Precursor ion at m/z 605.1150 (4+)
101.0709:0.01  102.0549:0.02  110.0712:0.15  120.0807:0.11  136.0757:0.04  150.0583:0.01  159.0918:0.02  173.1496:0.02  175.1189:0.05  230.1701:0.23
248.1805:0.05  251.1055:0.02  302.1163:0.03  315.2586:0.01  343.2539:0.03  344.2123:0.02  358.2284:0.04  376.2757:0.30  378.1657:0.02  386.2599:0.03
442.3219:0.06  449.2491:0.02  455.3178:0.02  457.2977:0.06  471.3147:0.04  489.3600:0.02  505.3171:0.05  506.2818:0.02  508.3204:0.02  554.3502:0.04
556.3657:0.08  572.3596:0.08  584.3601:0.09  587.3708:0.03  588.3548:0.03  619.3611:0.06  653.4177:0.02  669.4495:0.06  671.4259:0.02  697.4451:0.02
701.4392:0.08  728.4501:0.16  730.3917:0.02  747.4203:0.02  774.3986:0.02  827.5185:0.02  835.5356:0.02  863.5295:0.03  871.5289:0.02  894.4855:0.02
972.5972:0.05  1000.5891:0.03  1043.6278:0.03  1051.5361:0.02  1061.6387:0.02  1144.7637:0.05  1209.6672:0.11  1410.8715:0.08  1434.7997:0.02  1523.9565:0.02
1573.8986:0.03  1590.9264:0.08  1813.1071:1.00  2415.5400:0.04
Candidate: [+229.1629]-QLTVGVPK[+229.1629]EIFQNEK[+229.1629]
How sure: confident, 99%
Modified residues: a TMT 6/10/11-plex tag on the N-terminus, a TMT 6/10/11-plex tag on K8 and a TMT 6/10/11-plex tag on K15 | Chemical formula: C102[13C]12H188N23[15N]3O30 | Mass error: +0.4 ppm | Intensity explained: 40% | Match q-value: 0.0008 | From protein: NAD(P) transhydrogenase, mitochondrial (NNT, Q13423) | Protein's organism: Homo sapiens
Ion assignments:
101.0709:0.01(immonium Q)  102.0549:0.02(immonium E)  110.0712:0.15(?)  120.0807:0.11(immonium F)  136.0757:0.04(?)  150.0583:0.01(?)  159.0918:0.02(?)  173.1496:0.02(?)  175.1189:0.05(?)  230.1701:0.23(cleaved tag)
248.1805:0.05(?)  251.1055:0.02(?)  302.1163:0.03(?)  315.2586:0.01(?)  343.2539:0.03(?)  344.2123:0.02(?)  358.2284:0.04(b1)  376.2757:0.30(y1)  378.1657:0.02(?)  386.2599:0.03(?)
442.3219:0.06(?)  449.2491:0.02(?)  455.3178:0.02(?)  457.2977:0.06(?)  471.3147:0.04(b2)  489.3600:0.02(?)  505.3171:0.05(y2)  506.2818:0.02(?)  508.3204:0.02(?)  554.3502:0.04(b3-H2O)
556.3657:0.08(?)  572.3596:0.08(b3)  584.3601:0.09(internal PK[+229.1629]E)  587.3708:0.03(?)  588.3548:0.03(?)  619.3611:0.06(y3)  653.4177:0.02(b4-H2O)  669.4495:0.06(?)  671.4259:0.02(b4)  697.4451:0.02(internal PK[+229.1629]EI)
701.4392:0.08(?)  728.4501:0.16(b5)  730.3917:0.02(y4-NH3)  747.4203:0.02(y4)  774.3986:0.02(?)  827.5185:0.02(b6)  835.5356:0.02(?)  863.5295:0.03(?)  871.5289:0.02(?)  894.4855:0.02(y5)
972.5972:0.05(?)  1000.5891:0.03(?)  1043.6278:0.03(?)  1051.5361:0.02(?)  1061.6387:0.02(?)  1144.7637:0.05(?)  1209.6672:0.11(?)  1410.8715:0.08(b9)  1434.7997:0.02(?)  1523.9565:0.02(b10)
1573.8986:0.03(y9-NH3)  1590.9264:0.08(y9)  1813.1071:1.00(?)  2415.5400:0.04(?)

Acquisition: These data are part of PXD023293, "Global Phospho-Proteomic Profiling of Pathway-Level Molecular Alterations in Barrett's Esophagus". The sample material stems from Homo sapiens. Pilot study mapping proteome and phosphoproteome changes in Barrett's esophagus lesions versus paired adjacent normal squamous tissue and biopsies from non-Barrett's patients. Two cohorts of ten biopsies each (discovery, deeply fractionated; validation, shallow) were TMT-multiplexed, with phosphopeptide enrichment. Experimental condition: material: esophageal biopsy; multiplexed: Barrett's esophagus, paired adjacent normal and non-Barrett's control biopsies. Digestion protease: trypsin. Spectra from Q Exactive HF-X. Charge deconvolution was applied to those fragments whose charge was readable.